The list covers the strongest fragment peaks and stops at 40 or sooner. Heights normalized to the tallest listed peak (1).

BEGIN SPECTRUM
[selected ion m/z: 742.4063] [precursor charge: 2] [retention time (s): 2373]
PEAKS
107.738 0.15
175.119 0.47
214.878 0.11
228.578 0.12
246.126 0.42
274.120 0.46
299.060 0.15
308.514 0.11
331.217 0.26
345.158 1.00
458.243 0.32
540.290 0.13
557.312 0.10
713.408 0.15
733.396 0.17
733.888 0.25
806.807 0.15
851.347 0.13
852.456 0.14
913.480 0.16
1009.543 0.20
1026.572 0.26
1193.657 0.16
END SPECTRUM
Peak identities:
ion	m/z
y1 +R	175.119
y2 +R	331.217
y4 +PE	557.312
y6 +GV	713.408
y8 +AE	913.480
y9 +I	1026.572
b2 +C[Carbamidomethyl]I	274.120
b3 +A	345.158
b4 +I	458.243
y4-NH3	540.290
y9-NH3	1009.543
y11-NH3	1193.657
a2	246.126
precursor-H2O 2+	733.396
precursor-NH3 2+	733.888
Top hit: C[Carbamidomethyl]IAIIAEGVPERR
Confidence: high, 99%
Mods: carbamidomethylation on C1
Calculated mass: 1482.7977 Da
Mass error: +0.2 ppm
Bond coverage: 8 of 12
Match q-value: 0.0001
Protein's organism: Aspergillus brasiliensis
Order taken from the database: C1-I2, A6-E7, G8-V9, P10-E11

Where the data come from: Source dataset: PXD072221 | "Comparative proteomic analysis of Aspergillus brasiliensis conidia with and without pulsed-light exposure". Taxonomy: Aspergillus brasiliensis CBS 101740. Experimental condition: strain: CBS 101740; material: conidia; treatment: untreated control; dose: 0 J/cm2. The protein sample was treated with trypsin for digestion. MS/MS acquired on Q Exactive HF.